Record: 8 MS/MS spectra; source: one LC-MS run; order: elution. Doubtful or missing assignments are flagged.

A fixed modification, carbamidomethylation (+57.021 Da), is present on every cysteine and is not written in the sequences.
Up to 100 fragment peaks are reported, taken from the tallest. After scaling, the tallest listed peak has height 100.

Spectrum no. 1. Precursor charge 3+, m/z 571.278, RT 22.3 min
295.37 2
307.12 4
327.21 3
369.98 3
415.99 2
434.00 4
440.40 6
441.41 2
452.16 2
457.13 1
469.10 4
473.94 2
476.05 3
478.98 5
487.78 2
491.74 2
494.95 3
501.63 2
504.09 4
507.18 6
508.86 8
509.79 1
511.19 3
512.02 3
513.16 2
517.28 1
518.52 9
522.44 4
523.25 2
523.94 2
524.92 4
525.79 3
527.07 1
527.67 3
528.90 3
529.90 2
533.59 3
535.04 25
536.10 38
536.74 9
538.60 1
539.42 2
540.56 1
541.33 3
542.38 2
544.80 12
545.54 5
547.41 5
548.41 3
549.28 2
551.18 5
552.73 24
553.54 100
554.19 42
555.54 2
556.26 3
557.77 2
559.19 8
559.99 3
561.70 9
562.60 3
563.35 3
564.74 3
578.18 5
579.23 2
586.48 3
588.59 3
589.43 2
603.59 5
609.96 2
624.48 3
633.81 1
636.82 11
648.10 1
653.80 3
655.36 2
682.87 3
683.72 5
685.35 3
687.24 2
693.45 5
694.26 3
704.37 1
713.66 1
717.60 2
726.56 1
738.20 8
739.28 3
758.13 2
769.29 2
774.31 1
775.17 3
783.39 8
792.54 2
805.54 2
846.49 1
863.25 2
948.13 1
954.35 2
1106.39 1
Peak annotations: y2 = 307.12, y4 = 507.18, y5 = 578.18, y6 = 738.20, y8 = 954.35, y9(2+) = 557.77, y11(2+) = 636.82, b3 = 327.21, b5 = 541.33, b9(2+) = 487.78, b12(2+) = 653.80, b14(2+) or y14-H2O(2+) = 783.39, y5+i = 579.23, y6+i = 739.28
Possible identities:
1. KVVITGCSECATVCK | confident, 99%

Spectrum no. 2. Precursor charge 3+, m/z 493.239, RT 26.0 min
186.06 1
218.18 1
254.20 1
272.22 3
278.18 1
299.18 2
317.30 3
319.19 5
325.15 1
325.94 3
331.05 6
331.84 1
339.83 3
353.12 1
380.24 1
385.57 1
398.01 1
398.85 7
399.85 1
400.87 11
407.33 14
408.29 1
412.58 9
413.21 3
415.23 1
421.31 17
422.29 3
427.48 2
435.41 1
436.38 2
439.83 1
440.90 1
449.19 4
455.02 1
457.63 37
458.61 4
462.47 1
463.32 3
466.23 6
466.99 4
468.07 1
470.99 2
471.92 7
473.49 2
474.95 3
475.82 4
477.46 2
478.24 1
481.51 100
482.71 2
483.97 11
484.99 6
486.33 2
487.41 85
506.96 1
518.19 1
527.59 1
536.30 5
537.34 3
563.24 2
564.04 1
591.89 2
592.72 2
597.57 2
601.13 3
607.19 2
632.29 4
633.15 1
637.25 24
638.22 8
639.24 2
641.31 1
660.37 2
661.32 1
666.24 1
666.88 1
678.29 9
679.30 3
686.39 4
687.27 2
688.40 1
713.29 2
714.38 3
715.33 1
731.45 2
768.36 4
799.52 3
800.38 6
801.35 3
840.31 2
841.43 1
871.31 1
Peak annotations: y3 = 407.33, y5 = 637.25, y6 = 800.38, y6(2+) = 400.87, y7(2+) = 436.38, b6 = 678.29, b6(2+) = 339.83, b7(2+) = 421.31, b8(2+) = 471.92, b7-H2O(2+) or b7-NH3(2+) = 412.58, precursor-H2O(3+) = 487.41, y3+i = 408.29, y5+i = 638.22, b6+i = 679.30, y6+i = 801.35
Possible identities:
1. EHLINAYTEEMK | confident, 99%

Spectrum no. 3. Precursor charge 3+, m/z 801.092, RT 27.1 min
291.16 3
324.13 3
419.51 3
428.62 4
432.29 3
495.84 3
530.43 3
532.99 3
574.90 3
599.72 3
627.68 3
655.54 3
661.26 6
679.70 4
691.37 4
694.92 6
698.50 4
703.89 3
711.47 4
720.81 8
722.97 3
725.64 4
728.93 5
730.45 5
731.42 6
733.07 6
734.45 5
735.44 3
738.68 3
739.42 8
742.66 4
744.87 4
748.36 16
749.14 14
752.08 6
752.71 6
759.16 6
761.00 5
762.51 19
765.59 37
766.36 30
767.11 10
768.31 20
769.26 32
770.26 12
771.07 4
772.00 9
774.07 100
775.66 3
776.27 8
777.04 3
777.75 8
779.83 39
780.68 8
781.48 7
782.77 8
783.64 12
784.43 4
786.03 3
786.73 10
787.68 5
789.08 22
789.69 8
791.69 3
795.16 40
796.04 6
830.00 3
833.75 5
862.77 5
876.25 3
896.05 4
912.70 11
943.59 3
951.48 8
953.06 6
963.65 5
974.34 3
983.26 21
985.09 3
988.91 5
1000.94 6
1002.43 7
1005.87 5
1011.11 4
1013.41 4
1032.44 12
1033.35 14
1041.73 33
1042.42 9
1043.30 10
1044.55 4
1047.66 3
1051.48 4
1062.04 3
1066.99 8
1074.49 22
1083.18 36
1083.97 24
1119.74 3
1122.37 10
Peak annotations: y20(2+) = 983.26, y21(2+) = 1032.44, y22(2+) = 1083.18, y23(3+) = 768.31, precursor-H2O(3+) = 795.16
Possible identities:
1. VHTVGNAIM[+15.9949]SGIGIGDKPVTGYAK | probable, 90%

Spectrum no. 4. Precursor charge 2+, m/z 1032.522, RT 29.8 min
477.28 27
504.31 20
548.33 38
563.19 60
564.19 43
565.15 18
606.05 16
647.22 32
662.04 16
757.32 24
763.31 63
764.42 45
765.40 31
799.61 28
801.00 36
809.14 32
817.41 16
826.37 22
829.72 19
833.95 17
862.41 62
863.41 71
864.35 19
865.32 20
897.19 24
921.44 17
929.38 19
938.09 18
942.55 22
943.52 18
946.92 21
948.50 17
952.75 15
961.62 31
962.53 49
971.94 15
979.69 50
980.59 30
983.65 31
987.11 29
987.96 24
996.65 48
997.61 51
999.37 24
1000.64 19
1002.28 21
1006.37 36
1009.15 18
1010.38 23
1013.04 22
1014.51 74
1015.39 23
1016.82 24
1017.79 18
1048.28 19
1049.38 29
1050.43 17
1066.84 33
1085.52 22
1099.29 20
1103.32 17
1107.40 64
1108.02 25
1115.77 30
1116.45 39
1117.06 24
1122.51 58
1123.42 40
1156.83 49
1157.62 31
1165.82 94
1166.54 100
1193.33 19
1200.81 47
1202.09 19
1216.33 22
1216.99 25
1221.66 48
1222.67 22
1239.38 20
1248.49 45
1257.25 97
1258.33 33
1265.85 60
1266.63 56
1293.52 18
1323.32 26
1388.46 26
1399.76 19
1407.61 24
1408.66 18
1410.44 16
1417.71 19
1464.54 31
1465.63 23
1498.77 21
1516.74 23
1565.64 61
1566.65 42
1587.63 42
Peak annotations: y4 = 477.28, y5 = 548.33, y6 = 647.22, y9 = 962.53, y10 = 1122.51, y11 = 1221.66, y13 = 1407.61, y14 = 1464.54, y15 = 1565.64, y17(2+) = 897.19, b10 = 942.55, b14 = 1417.71, b15 = 1516.74, b16 = 1587.63, b9-NH3 = 826.37, b11-NH3 = 1085.52, b14-H2O = 1399.76, b15-H2O = 1498.77, y10+i = 1123.42, y11+i = 1222.67, y13+i = 1408.66, y14+i = 1465.63, y15+i = 1566.65
Possible identities:
1. TAVNITGDAVCTTIVASQDK | probable, 90%

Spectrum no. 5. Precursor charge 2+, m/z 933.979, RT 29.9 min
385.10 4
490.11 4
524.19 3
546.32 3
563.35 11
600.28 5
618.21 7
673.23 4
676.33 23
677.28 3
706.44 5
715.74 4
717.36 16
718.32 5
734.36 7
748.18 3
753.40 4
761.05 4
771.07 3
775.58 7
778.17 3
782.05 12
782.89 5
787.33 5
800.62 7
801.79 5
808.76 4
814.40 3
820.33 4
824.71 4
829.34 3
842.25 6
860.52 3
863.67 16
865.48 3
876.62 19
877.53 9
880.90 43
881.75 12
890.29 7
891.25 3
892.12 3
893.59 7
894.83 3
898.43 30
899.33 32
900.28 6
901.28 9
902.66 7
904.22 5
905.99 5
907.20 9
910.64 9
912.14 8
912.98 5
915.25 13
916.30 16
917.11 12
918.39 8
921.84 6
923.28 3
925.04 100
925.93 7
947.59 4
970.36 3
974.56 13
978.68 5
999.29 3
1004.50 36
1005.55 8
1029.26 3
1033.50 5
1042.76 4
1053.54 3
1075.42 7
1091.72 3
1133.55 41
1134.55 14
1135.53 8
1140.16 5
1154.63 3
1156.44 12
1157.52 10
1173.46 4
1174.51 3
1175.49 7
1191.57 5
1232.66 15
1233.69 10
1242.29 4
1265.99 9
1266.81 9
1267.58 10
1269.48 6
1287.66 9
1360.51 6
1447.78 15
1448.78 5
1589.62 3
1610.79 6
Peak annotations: y5 = 563.35, y6 = 676.33, y7 = 775.58, y8 = 876.62, y9 = 947.59, y10 = 1004.50, y11 = 1133.55, y12 = 1232.66, y14 = 1447.78, y15 = 1610.79, b6 = 734.36, b11 = 1191.57, y5-NH3 = 546.32, b4-NH3 = 490.11, b5-NH3 = 618.21, b6-NH3 = 717.36, b9-NH3 = 974.56, b10-NH3 = 1075.42, b11-H2O = 1173.46, b12-NH3 = 1287.66, a6 = 706.44, precursor-H2O(2+) = 925.04, y6+i = 677.28, b6-NH3+i = 718.32, y8+i = 877.53, y10+i = 1005.55, y11+i = 1134.55, y12+i = 1233.69, y14+i = 1448.78
Possible identities:
1. QQYSQVEGATVLSSELK | confident, 99%

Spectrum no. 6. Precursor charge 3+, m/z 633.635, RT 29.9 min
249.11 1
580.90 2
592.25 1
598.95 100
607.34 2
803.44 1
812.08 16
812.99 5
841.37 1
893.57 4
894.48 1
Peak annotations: y13(2+) = 812.08, y14(2+) = 893.57
Possible identities:
1. IYGNACHEIFNEYIR | possible, 60%

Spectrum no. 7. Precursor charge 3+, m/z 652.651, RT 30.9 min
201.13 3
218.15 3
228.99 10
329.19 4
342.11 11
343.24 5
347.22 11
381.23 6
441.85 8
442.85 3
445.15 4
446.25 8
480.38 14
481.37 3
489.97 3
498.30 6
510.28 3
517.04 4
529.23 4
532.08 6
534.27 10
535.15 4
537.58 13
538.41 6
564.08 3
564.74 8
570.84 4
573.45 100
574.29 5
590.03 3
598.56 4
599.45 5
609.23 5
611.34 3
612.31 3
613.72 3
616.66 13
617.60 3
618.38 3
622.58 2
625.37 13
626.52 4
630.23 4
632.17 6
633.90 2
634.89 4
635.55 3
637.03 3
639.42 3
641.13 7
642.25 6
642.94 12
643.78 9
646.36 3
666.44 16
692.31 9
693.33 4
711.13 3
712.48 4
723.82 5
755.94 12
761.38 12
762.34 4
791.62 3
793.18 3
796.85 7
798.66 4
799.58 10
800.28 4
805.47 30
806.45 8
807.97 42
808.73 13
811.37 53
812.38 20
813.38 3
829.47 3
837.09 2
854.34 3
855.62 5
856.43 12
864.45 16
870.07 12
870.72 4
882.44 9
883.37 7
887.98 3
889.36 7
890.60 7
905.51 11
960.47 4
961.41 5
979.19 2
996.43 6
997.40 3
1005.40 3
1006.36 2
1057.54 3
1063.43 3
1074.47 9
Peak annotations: y2 = 218.15, y3 = 347.22, y4 = 446.25, y6 = 646.36, y7 = 761.38, y8 = 889.36, y9 = 960.47, y10 = 1074.47, y11(2+) = 573.45, y12(2+) = 666.44, y13(2+) = 723.82, y15(2+) = 807.97, b2 = 228.99, b3 = 342.11, b5 = 510.28, b6 = 625.37, b7 = 811.37, b8 = 882.44, b9 = 996.43, b10(2+) = 534.27, b14(2+) = 755.94, b15(2+) = 805.47, b16(2+) = 870.07, b17(2+) = 905.51, y3-H2O = 329.19, y11-NH3(2+) or y11-H2O(2+) = 564.74, b8-H2O or y16(2+) = 864.45, b6+i = 626.52, y7+i = 762.34, b7+i = 812.38, b9+i = 997.40
Possible identities:
1. VEIPADWANAQDEAVEAK | confident, 99%

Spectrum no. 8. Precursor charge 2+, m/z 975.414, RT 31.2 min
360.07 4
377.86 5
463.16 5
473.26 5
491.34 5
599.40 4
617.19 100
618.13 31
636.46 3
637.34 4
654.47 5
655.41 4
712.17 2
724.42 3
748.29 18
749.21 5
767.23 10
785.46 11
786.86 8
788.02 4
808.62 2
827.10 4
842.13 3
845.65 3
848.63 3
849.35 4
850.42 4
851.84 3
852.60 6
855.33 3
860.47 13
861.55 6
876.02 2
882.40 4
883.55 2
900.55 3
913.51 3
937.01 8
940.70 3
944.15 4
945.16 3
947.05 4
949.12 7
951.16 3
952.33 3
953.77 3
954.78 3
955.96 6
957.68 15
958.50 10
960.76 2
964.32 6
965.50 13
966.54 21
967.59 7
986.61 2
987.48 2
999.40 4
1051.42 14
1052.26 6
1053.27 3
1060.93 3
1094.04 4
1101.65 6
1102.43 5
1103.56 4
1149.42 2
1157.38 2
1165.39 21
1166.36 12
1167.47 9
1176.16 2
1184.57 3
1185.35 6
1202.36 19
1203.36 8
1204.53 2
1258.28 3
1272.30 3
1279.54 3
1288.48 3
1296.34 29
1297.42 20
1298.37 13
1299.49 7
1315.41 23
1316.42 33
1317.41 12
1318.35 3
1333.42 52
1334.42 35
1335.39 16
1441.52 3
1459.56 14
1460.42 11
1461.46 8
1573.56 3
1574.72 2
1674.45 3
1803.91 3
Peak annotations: y5 = 617.19, y6 = 748.29, y7 = 849.35, y8 = 964.32, y9 = 1051.42, y10 = 1165.39, y11 = 1296.34, y12 = 1459.56, y14(2+) = 860.47, b4 = 491.34, b6 = 785.46, b10 = 1202.36, b11 = 1333.42, b14 = 1674.45, y12-H2O = 1441.52, b3-H2O = 360.07, b4-H2O = 473.26, b6-H2O = 767.23, b7-NH3 = 882.40, b10-H2O = 1184.57, b10-NH3 = 1185.35, b11-H2O = 1315.41, b11-NH3 = 1316.42, a4 = 463.16, precursor-H2O(2+) = 966.54, y5+i = 618.13, y6+i = 749.21, b7-NH3+i = 883.55, y9+i = 1052.26, y10+i = 1166.36, b10+i = 1203.36, y11+i = 1297.42, b11-NH3+i = 1317.41, b11+i = 1334.42, y12+i = 1460.42
Possible identities:
1. TEFLYMNSDTMPDEEK | confident, 99%

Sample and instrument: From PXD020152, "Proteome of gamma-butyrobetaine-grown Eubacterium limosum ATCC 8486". Sample origin: Eubacterium limosum. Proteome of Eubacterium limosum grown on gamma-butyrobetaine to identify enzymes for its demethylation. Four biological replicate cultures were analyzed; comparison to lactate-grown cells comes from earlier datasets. Cells lysed (RIPA, urea/thiourea), TCA precipitated, reduced, alkylated, trypsin digested; online 2D LC (high-pH C18 in 8 fractions, then low-pH C18) on Orbitrap Fusion, data-dependent MS/MS. Recorded for this sample: strain: ATCC 8486; genome: CP019962.1; material: cells; treatment: gamma-butyrobetaine as growth substrate; dose: 50 mM; medium: defined anaerobic low salt medium. The proteins were cleaved with trypsin. These spectra were measured on Orbitrap Fusion. Fragment m/z values are accurate only to about 0.5.